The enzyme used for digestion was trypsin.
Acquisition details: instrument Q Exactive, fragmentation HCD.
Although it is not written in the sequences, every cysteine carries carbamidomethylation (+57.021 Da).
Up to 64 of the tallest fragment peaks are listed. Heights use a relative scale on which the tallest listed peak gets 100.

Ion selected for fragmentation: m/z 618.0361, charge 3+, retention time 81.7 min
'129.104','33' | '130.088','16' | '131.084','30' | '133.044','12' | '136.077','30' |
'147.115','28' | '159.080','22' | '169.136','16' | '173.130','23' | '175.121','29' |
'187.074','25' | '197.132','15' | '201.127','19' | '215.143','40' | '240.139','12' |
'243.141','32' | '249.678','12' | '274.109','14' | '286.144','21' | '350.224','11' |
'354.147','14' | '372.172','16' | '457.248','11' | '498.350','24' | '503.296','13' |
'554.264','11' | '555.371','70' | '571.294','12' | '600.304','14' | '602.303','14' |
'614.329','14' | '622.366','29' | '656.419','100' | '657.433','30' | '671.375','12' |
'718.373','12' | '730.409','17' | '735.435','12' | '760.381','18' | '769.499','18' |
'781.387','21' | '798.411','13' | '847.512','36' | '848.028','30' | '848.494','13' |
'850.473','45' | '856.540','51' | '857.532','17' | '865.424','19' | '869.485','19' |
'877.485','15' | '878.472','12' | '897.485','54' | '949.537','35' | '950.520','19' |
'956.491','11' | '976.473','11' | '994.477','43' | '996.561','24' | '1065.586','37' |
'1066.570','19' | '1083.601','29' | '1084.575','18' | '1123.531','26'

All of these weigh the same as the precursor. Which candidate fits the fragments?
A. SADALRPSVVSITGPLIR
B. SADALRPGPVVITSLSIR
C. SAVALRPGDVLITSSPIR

A (SADALRPSVVSITGPLIR).

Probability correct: 0.99
Peak labels: y_1+ 175.121; y_4+ 498.350; y_4++ 249.678; y_5+ 555.371; y_6+ 656.419; y_7+ 769.499; y_8+ 856.540; y_16++ 847.512; b_2+ 159.080; b_3+ 274.109; b_6+ 614.329; b_8+ 798.411; b_9+ 897.485; b_10+ 996.561; b_11+ 1083.601; b_8-NH3+ 781.387; b_11-H2O+ 1065.586; b_11-NH3+ 1066.570; a_2+ 131.084